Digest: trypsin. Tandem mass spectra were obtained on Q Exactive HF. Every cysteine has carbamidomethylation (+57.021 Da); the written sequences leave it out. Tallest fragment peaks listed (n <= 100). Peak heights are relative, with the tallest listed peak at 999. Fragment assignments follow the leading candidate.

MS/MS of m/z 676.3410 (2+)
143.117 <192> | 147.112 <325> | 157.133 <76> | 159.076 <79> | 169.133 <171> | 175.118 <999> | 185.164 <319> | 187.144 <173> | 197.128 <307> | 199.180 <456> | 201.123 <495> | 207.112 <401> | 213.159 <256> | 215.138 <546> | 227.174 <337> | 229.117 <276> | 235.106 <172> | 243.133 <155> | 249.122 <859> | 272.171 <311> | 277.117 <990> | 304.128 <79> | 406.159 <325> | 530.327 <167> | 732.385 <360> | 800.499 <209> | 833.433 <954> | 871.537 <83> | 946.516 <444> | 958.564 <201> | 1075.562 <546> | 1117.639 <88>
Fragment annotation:
175.118  y1
530.327  y4
732.385  y6
833.433  y7
946.516  y8
1075.562  y9
277.117  b2
406.159  b3
249.122  a2
187.144  int. LT-CO
197.128  int. LT-H2O
199.180  int. LL-CO
201.123  int. DL-CO
215.138  int. LT
227.174  int. LL
229.117  int. DL
243.133  int. EL
Suggested sequence: FEELTSDLLER [secure, 99%]
Modifications: none
Precursor mass error: +0.5 ppm
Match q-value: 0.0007
Measured neutral mass: 1350.667 Da
Residues whose order the peaks leave open: F1-E2, S6-D7, L8-E10